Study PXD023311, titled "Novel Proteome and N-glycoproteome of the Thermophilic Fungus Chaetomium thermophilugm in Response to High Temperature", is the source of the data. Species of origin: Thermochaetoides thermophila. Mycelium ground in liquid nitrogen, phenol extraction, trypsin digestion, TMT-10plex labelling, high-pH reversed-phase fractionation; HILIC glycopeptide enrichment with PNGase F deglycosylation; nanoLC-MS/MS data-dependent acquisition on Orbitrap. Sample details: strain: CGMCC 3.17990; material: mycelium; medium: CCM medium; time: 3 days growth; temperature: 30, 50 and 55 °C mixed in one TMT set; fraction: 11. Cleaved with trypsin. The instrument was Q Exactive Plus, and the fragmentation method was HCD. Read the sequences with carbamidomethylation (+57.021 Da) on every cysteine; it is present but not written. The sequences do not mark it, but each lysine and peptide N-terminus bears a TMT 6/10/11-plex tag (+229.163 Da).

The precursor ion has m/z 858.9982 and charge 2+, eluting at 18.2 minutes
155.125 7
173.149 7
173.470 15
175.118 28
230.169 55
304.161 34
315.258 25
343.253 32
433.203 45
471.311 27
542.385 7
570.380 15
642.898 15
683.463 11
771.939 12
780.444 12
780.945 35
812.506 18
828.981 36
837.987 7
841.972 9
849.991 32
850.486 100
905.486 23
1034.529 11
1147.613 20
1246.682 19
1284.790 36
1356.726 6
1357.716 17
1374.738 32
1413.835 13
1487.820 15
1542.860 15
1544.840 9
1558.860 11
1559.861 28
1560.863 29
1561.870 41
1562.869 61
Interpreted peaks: y1 at 175.118 | y2 at 304.161 | y3 at 433.203 | y5 at 905.486 | y6 at 1034.529 | y7 at 1147.613 | y8 at 1246.682 | y9 at 1374.738 | b1 at 343.253 | b2 at 471.311 | b3 at 570.380 | b4 at 683.463 | b5 at 812.506 | b7 at 1284.790 | b7++ at 642.898 | b8 at 1413.835 | b9 at 1542.860 | b9++ at 771.939 | y9-H2O at 1356.726 | y9-NH3 at 1357.716 | a1 at 315.258 | a3 at 542.385 | prec-H2O++ at 849.991 | prec-NH3++ at 850.486 | cleaved tag at 230.169
Peptide: IQVLEKDEER (confident, 99%)
Modifications: only the fixed ones
Precursor error: -0.3 ppm
Matched intensity: 67%
Bond coverage: 8 of 9
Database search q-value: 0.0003
From protein: 40S ribosomal protein S19-like protein (CTHT_0071200, G0SFK8)
Observed mass: 1715.982 Da
Residues the ladder does not order: K6-D7